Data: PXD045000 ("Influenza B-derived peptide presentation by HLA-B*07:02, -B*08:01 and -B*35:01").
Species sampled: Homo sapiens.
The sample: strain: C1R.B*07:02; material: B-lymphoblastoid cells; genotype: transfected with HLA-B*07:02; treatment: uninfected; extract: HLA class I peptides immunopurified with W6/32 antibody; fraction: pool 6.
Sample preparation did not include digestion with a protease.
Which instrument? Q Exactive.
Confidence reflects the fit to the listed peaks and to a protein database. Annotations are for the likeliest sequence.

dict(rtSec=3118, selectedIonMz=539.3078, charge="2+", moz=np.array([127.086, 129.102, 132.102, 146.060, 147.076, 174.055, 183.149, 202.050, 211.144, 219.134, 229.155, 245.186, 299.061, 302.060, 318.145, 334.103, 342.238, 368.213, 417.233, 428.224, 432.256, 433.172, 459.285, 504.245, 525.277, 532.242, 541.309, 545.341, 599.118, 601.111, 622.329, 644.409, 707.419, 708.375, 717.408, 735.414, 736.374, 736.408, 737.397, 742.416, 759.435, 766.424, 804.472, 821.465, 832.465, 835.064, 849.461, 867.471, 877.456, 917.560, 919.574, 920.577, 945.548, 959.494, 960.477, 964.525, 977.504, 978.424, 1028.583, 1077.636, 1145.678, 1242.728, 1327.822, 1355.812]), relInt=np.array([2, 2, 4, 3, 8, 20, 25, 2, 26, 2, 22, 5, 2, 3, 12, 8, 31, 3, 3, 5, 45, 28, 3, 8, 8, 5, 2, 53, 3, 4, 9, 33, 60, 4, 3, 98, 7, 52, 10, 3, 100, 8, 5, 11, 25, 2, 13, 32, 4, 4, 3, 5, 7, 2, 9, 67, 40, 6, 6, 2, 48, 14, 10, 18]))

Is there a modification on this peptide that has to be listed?
None.

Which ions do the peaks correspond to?
132.102 (y1), 183.149 (a2), 211.144 (b2), 229.155 (y2), 766.424 (y6), 821.465 (a7), 849.461 (b7), 867.471 (y7), 964.525 (y8)

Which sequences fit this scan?
IPTARFYPL
Certainty: high, 95%

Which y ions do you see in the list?
y1, y2, y6, y7 and y8.

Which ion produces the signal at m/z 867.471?
m/z 867.471 is assigned as y7, that is, the last 7 residues (TARFYPL), charge 1+.